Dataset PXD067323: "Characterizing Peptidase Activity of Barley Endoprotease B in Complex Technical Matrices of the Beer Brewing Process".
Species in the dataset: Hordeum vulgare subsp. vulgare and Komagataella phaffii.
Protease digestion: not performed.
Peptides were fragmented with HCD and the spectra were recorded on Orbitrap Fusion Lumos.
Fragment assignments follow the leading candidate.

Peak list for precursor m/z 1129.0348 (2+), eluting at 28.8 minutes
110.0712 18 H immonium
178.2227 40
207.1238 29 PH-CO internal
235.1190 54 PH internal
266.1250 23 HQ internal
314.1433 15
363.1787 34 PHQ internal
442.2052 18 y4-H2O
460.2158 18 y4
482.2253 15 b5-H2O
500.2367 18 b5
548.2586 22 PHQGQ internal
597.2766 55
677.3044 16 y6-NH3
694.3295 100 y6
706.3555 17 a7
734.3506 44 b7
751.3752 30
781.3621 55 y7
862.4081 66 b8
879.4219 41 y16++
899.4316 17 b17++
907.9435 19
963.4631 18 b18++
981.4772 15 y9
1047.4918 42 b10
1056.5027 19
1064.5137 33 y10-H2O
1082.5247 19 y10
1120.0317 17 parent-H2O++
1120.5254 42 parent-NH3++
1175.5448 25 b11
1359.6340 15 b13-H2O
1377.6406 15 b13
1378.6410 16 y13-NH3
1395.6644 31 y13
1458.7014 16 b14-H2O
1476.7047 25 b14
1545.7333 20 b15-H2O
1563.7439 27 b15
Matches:
* [Gln->pyro-Glu]-QTTVSPHQGQQTTVSPHQGQQ, probability 0.99
PTMs: cyclisation to pyroglutamate on the N-terminus; Monoisotopic mass: 2256.0519 Da; Error: +1.4 ppm; Intensity explained: 85%; Backbone bonds with an ion: 11 of 20; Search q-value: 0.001; Measured neutral mass: 2256.055 Da